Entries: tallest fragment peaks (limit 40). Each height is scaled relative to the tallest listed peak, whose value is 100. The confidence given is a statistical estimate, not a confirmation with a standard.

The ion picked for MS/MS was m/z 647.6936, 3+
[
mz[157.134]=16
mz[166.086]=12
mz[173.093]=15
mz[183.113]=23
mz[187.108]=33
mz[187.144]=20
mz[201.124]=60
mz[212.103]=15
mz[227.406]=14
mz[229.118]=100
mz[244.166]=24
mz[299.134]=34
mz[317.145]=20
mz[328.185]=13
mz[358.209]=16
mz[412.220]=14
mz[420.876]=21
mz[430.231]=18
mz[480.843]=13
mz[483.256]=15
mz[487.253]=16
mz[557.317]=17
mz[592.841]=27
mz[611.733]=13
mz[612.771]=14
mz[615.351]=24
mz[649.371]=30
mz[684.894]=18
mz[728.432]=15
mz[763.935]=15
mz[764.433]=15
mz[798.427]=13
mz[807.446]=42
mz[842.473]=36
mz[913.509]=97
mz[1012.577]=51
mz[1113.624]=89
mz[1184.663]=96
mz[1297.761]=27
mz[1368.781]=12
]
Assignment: LDVSGTALATVANIKENPK
Estimated confidence: 99%
Elemental formula: C84H145N23O29
Calculated monoisotopic mass: 1940.0579 Da
Backbone bonds with an ion: 15 of 18
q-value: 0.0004
Protein match: Lipoprotein (SPD_0151, A0A0H2ZPC6)
Protein's organism: Streptococcus pneumoniae
Peaks accounted for: 173.093 [internal TA]; 187.108 [internal VS]; 201.124 [a2+]; 212.103 [internal NP]; 229.118 [b2+]; 244.166 [y2+]; 317.145 [internal SGTA]; 328.185 [b3+]; 358.209 [y3+]; 487.253 [y4+]; 557.317 [y10++]; 592.841 [y11++]; 615.351 [y5+]; 649.371 [y12++]; 684.894 [y13++]; 728.432 [y6+]; 763.935 [y15++]; 764.433 [y15++ isotope]; 807.446 [y16++]; 842.473 [y7+]; 913.509 [y8+]; 1012.577 [y9+]; 1113.624 [y10+]; 1184.663 [y11+]; 1297.761 [y12+]; 1368.781 [y13+]

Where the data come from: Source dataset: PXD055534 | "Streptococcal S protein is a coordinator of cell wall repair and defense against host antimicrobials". This one is from Streptococcus pneumoniae D39. Experimental condition: strain: D39; material: cell lysate; medium: C+Y medium; time: exponential phase (OD600 0.2); extract: GFP-Trap pull-down. The peptides result from digestion with trypsin. The instrument in this experiment was Orbitrap Exploris 480.